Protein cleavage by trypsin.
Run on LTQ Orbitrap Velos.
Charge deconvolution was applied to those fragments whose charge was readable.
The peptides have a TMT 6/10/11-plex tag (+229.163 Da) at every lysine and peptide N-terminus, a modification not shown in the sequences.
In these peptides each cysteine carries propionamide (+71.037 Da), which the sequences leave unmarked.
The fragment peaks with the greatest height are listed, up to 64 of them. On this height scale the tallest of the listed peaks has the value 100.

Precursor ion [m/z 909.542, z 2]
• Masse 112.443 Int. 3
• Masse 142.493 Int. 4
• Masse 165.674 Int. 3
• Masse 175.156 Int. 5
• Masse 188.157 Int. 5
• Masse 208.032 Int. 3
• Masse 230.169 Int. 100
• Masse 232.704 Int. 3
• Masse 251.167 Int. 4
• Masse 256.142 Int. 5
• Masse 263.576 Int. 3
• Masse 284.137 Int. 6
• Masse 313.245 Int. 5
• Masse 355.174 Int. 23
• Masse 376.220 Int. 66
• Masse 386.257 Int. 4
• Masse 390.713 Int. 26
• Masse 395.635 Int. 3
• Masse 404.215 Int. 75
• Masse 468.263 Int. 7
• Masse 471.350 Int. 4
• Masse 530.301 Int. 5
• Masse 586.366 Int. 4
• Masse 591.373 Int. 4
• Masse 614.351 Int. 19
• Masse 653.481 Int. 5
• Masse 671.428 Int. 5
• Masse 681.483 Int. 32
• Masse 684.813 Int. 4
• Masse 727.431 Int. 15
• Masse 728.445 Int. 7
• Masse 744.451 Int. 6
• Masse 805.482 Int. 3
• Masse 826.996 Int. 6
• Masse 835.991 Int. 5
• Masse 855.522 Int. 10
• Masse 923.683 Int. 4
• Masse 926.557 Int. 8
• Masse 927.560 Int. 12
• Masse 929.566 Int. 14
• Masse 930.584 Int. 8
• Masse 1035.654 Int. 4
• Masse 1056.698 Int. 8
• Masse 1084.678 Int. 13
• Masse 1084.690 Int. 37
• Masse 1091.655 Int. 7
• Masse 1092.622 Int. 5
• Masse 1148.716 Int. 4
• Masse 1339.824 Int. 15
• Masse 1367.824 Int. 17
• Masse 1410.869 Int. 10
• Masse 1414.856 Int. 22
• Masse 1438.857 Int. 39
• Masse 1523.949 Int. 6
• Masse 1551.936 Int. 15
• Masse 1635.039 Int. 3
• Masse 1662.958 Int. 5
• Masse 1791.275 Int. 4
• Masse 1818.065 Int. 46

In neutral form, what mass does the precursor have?
Applying (m/z − 1.00728) × 2 yields 1817.069 Da.

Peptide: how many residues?
The peptide has 11 residues.

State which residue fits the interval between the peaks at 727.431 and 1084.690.
gap=357.259; residue=lysine (K) with a TMT 6/10/11-plex tag; residue mass=357.258

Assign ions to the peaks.
y_7+: 1091.655
y_10+ +PLL: 1414.856
b_1+ +C: 404.215
b_3+ +PL: 614.351
b_4+ +L: 727.431
b_5+ +K: 1084.690
b_6++ +P: 591.373
b_7+ +W: 1367.824
b_8+ +A: 1438.857
b_9+ +L: 1551.936
b_10++ +T: 826.996
a_1+: 376.220
a_5+: 1056.698
a_7+: 1339.824
a_8+: 1410.869
a_9+: 1523.949
p+: 1818.065
PW-CO internal: 256.142
PW internal: 284.137
PWA internal: 355.174
LK internal: 471.350
PLLK internal: 681.483
cleaved tag: 230.169

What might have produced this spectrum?
#1 CPLLKPWALTF | 99%

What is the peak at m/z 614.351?
m/z 614.351 is b_3+: the first 3 residues (CPL), charge 1+.